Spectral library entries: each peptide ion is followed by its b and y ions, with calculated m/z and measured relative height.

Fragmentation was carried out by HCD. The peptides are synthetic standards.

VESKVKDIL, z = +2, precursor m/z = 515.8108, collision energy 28
132.10 (rel. int. 220) y1
229.12 (rel. int. 999) b2
245.19 (rel. int. 145) y2
316.15 (rel. int. 74) b3
336.21 (rel. int. 32) b6^2+
358.24 (rel. int. 21) y6^2+
360.21 (rel. int. 14) y3
393.72 (rel. int. 148) b7^2+
401.76 (rel. int. 631) y7^2+
444.25 (rel. int. 74) b4
450.26 (rel. int. 459) b8^2+
466.28 (rel. int. 323) y8^2+
488.31 (rel. int. 172) y4
543.31 (rel. int. 124) b5
587.38 (rel. int. 209) y5
671.41 (rel. int. 576) b6
715.47 (rel. int. 93) y6
786.44 (rel. int. 185) b7
802.50 (rel. int. 734) y7
899.52 (rel. int. 115) b8
931.55 (rel. int. 156) y8

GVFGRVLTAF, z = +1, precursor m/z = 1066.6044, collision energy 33
237.12 (rel. int. 55) y2
304.17 (rel. int. 124) b3
451.26 (rel. int. 72) y4
517.29 (rel. int. 999) b5
616.36 (rel. int. 249) b6
729.44 (rel. int. 178) b7
763.45 (rel. int. 152) y7
830.49 (rel. int. 239) b8
901.53 (rel. int. 542) b9
910.51 (rel. int. 100) y8

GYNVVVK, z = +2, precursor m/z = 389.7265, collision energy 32
147.11 (rel. int. 745) y1
221.09 (rel. int. 258) b2
246.18 (rel. int. 678) y2
335.14 (rel. int. 175) b3
345.25 (rel. int. 485) y3
361.22 (rel. int. 32) y6^2+
434.20 (rel. int. 73) b4
444.32 (rel. int. 265) y4
558.36 (rel. int. 999) y5

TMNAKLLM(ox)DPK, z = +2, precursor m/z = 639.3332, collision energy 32
147.11 (rel. int. 414) y1
233.10 (rel. int. 197) b2
244.17 (rel. int. 999) y2
347.14 (rel. int. 128) b3
359.19 (rel. int. 47) y3
418.18 (rel. int. 94) b4
466.27 (rel. int. 53) y8^2+
506.23 (rel. int. 146) y4
523.29 (rel. int. 137) y9^2+
546.27 (rel. int. 44) b5
566.28 (rel. int. 41) b10^2+
588.81 (rel. int. 57) y10^2+
619.31 (rel. int. 141) y5
659.35 (rel. int. 123) b6
732.40 (rel. int. 149) y6
772.44 (rel. int. 42) b7
860.49 (rel. int. 91) y7
919.47 (rel. int. 45) b8
931.53 (rel. int. 71) y8
1034.50 (rel. int. 254) b9
1045.57 (rel. int. 136) y9

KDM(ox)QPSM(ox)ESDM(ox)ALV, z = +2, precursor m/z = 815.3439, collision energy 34
118.09 (rel. int. 57) y1
231.17 (rel. int. 485) y2
244.13 (rel. int. 128) b2
391.16 (rel. int. 136) b3
425.68 (rel. int. 46) b7^2+
490.20 (rel. int. 252) b8^2+
519.22 (rel. int. 999) b4
533.71 (rel. int. 152) b9^2+
591.23 (rel. int. 664) b10^2+
616.28 (rel. int. 132) b5
664.74 (rel. int. 408) b11^2+
700.26 (rel. int. 201) b12^2+
703.31 (rel. int. 236) b6
850.34 (rel. int. 395) b7
979.39 (rel. int. 281) b8
1066.42 (rel. int. 79) b9
1181.44 (rel. int. 504) b10
1328.48 (rel. int. 55) b11
1399.52 (rel. int. 104) b12

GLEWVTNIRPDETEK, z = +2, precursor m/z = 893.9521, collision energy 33
147.11 (rel. int. 176) y1
171.11 (rel. int. 429) b2
276.16 (rel. int. 73) y2
300.16 (rel. int. 389) b3
377.20 (rel. int. 120) y3
486.23 (rel. int. 228) b4
506.25 (rel. int. 143) y4
551.28 (rel. int. 10) y9^2+
585.30 (rel. int. 102) b5
601.80 (rel. int. 98) y10^2+
621.27 (rel. int. 12) y5
651.34 (rel. int. 122) y11^2+
686.35 (rel. int. 28) b6
718.33 (rel. int. 206) y6
744.38 (rel. int. 377) y12^2+
800.39 (rel. int. 90) b7
808.90 (rel. int. 270) y13^2+
865.44 (rel. int. 35) y14^2+
874.43 (rel. int. 240) y7
913.48 (rel. int. 21) b8
987.51 (rel. int. 147) y8
1069.58 (rel. int. 129) b9
1101.55 (rel. int. 259) y9
1202.60 (rel. int. 999) y10
1281.66 (rel. int. 174) b11
1301.67 (rel. int. 526) y11
1410.70 (rel. int. 77) b12
1487.75 (rel. int. 203) y12
1511.75 (rel. int. 41) b13
1616.79 (rel. int. 63) y13
1640.79 (rel. int. 89) b14

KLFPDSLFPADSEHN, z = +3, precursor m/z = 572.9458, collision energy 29
133.06 (rel. int. 46) y1
242.19 (rel. int. 9) b2
270.12 (rel. int. 154) y2
344.69 (rel. int. 18) b6^2+
385.16 (rel. int. 999) y7^2+
389.25 (rel. int. 51) b3
399.16 (rel. int. 19) y3
401.23 (rel. int. 9) b7^2+
458.69 (rel. int. 106) y8^2+
474.76 (rel. int. 8) b8^2+
486.19 (rel. int. 75) y4
601.22 (rel. int. 178) y5
601.33 (rel. int. 18) b5
672.26 (rel. int. 212) y6
688.37 (rel. int. 200) b6
769.31 (rel. int. 808) y7
801.45 (rel. int. 663) b7
916.38 (rel. int. 48) y8
948.52 (rel. int. 198) b8

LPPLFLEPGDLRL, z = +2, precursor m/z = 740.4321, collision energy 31
132.10 (rel. int. 17) y1
211.14 (rel. int. 242) b2
288.20 (rel. int. 21) y2
308.20 (rel. int. 100) b3
401.29 (rel. int. 286) y3
421.28 (rel. int. 42) b4
568.35 (rel. int. 80) b5
573.34 (rel. int. 9) y5
635.36 (rel. int. 74) y11^2+
670.39 (rel. int. 268) y6
674.88 (rel. int. 12) b12^2+
681.43 (rel. int. 32) b6
683.89 (rel. int. 999) y12^2+
799.43 (rel. int. 123) y7
810.48 (rel. int. 33) b7
912.51 (rel. int. 149) y8
1059.58 (rel. int. 161) y9
1172.67 (rel. int. 45) y10
1269.72 (rel. int. 538) y11
1366.77 (rel. int. 13) y12

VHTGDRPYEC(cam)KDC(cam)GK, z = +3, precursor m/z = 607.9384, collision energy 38
147.11 (rel. int. 136) y1
204.13 (rel. int. 263) y2
237.13 (rel. int. 999) b2
364.16 (rel. int. 579) y3
479.19 (rel. int. 166) y4
656.79 (rel. int. 151) y10^2+
742.82 (rel. int. 215) y12^2+
767.32 (rel. int. 115) y6
793.34 (rel. int. 909) y13^2+
1156.48 (rel. int. 83) y9

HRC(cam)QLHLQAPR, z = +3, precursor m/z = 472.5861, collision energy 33
175.12 (rel. int. 186) y1
227.60 (rel. int. 4) b3^2+
272.17 (rel. int. 113) y2
291.63 (rel. int. 264) b4^2+
292.68 (rel. int. 21) y5^2+
294.17 (rel. int. 48) b2
343.21 (rel. int. 234) y3
348.17 (rel. int. 203) b5^2+
361.21 (rel. int. 242) y6^2+
416.70 (rel. int. 713) b6^2+
417.75 (rel. int. 13) y7^2+
471.27 (rel. int. 838) y4
473.25 (rel. int. 999) b7^2+
537.27 (rel. int. 181) b8^2+
561.80 (rel. int. 61) y9^2+
572.79 (rel. int. 101) b9^2+
582.26 (rel. int. 188) b4
584.35 (rel. int. 958) y5
639.85 (rel. int. 92) y10^2+
695.34 (rel. int. 424) b5
721.41 (rel. int. 266) y6
832.40 (rel. int. 86) b6
834.49 (rel. int. 20) y7
945.48 (rel. int. 11) b7
1122.58 (rel. int. 9) y9